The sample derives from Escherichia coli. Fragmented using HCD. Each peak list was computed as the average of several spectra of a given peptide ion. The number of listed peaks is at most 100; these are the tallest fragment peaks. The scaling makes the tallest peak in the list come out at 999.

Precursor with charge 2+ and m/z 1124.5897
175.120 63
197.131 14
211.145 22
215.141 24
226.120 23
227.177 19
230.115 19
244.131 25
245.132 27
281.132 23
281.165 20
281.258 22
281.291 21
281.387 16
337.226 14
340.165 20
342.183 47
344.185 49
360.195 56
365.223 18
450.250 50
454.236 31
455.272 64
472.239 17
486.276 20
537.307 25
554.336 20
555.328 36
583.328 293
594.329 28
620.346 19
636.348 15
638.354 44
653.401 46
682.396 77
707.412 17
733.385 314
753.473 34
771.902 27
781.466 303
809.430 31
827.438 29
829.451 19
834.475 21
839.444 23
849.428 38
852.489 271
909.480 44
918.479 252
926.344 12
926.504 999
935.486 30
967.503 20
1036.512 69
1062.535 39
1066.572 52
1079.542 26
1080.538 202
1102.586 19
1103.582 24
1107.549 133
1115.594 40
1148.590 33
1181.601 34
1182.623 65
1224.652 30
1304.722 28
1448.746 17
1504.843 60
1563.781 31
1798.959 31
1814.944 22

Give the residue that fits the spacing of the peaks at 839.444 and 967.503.
Peak-to-peak difference 128.059; matches glutamine (Q), residue mass 128.059.

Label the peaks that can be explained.
* 175.120 = y1+
* 450.250 = y3+
* 839.444 = y6+
* 967.503 = y7+
* 1066.572 = y8+
* 1181.601 = y9+
* 733.385 = y12++
* 918.479 = y16++
* 227.177 = b2+
* 1182.623 = b12+
* 1798.959 = b17+
* 1448.746 = y12-NH3+
* 1563.781 = y13-NH3+
* 909.480 = y16-H2O++
* 537.307 = b6-H2O+
* 1115.594 = p-H2O++

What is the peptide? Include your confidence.
IIADAAIDAGRDVQFIEQFR - 99%

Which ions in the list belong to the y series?
y1, y3, y6, y7, y8, y9, y12 and y16.

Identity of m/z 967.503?
m/z 967.503 is y7+: the last 7 residues (QFIEQFR), charge 1+.

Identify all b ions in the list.
b2, b12 and b17.

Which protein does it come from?
Ribosomal RNA large subunit methyltransferase I (rlmI, P75876), residues 352 to 371.